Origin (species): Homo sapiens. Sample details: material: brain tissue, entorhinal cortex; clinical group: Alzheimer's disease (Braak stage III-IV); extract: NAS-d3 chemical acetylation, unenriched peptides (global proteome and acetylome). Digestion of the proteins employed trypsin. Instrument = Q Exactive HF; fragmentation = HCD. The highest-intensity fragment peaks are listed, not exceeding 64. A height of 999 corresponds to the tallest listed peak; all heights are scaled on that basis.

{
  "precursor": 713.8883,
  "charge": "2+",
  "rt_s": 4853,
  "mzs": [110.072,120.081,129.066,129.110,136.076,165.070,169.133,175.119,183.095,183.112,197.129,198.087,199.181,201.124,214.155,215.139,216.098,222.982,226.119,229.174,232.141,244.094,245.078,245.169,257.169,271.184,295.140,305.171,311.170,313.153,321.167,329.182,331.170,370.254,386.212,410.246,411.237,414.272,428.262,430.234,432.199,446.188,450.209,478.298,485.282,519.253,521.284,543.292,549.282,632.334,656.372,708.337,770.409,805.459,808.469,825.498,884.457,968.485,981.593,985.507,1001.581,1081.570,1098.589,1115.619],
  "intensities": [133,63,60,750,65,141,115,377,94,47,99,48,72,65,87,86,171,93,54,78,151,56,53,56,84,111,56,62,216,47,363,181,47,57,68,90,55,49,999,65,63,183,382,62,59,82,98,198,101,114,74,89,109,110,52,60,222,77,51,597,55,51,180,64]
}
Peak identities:
175.119 → y1+ +R
232.141 → y2+ +G
428.262 → y4+ +PV
543.292 → y5+ +D
656.372 → y6+ +I
770.409 → y7+ +N
884.457 → y8+ +N
985.507 → y9+ +T
1098.589 → y10+ +I
201.124 → b2+ +LS
329.182 → b3+ +Q
411.237 → y4-NH3+
968.485 → y9-NH3+
1081.570 → y10-NH3+
183.112 → b2-H2O+
311.170 → b3-H2O+
169.133 → internal-PV-CO
197.129 → internal-PV
198.087 → internal-SQ-H2O
215.139 → internal-IT
216.098 → internal-SQ
Interpretation: LSQITNNIDPVGR 0.99
Molecular formula: C60H103N19O21
Precursor mass error: +3.1 ppm
Intensity explained: 47%
Bond coverage: 10 of 12
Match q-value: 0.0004
From protein: Guanine nucleotide-binding protein G(I)/G(S)/G(T) subunit beta-1 (GNB1, P62873)
Position in protein: 30-42
Stretches of unproven order: L1-S2, P10-V11